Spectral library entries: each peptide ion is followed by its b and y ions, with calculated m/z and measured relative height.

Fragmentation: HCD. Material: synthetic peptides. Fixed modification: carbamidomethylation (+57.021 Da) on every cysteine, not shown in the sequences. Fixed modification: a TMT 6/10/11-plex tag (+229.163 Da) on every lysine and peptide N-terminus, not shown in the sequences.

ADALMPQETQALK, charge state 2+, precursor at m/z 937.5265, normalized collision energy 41
301.21,"14" = b(1)
376.28,"36" = y(1)
416.23,"100" = b(2)
487.27,"96" = b(3)
489.36,"20" = y(2)
560.40,"18" = y(3)
600.36,"91" = b(4)
688.46,"7" = y(4)
731.40,"43" = b(5)
789.50,"10" = y(5)
828.45,"1" = b(6)
918.55,"5" = y(6)
956.51,"3" = b(7)
1046.60,"2" = y(7)
1085.55,"2" = b(8)
1143.66,"15" = y(8)
1186.60,"2" = b(9)
1274.70,"2" = y(9)
1314.66,"1" = b(10)

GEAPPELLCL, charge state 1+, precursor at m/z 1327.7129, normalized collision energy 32
287.19,"7" = b(1)
292.13,"4" = y(2)
405.22,"1" = y(3)
416.23,"49" = b(2)
487.27,"87" = b(3)
584.32,"29" = b(4)
681.38,"1" = b(5)
744.40,"6" = y(6)
810.42,"48" = b(6)
841.45,"100" = y(7)
912.49,"5" = y(8)
923.50,"39" = b(7)
1036.59,"24" = b(8)
1196.62,"9" = b(9)

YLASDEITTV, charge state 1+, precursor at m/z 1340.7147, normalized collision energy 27
393.23,"18" = b(1)
506.32,"25" = b(2)
577.35,"32" = b(3)
664.39,"18" = b(4)
779.41,"60" = b(5)
908.46,"69" = b(6)
948.49,"3" = y(9)
1021.54,"100" = b(7)
1122.59,"49" = b(8)
1223.64,"29" = b(9)

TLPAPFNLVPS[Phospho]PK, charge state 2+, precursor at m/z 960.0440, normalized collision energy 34
331.22,"18" = b(1)
376.28,"6" = y(1)
444.30,"52" = b(2)
473.33,"100" = y(2)
541.35,"2" = b(3)
612.39,"33" = b(4)
737.38,"27" = y(4)
738.40,"5" = y(11)++
856.51,"5" = b(6)
970.56,"8" = b(7)
1083.64,"20" = b(8)
1182.71,"47" = b(9)

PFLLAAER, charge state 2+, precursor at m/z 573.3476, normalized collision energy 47
175.12,"100" = y(1)
304.16,"7" = y(2)
327.22,"2" = b(1)
375.20,"8" = y(3)
446.24,"9" = y(4)
474.29,"44" = b(2)
559.32,"5" = y(5)
587.38,"54" = b(3)
672.40,"5" = y(6)
700.46,"27" = b(4)
771.50,"13" = b(5)
819.47,"5" = y(7)
842.53,"2" = b(6)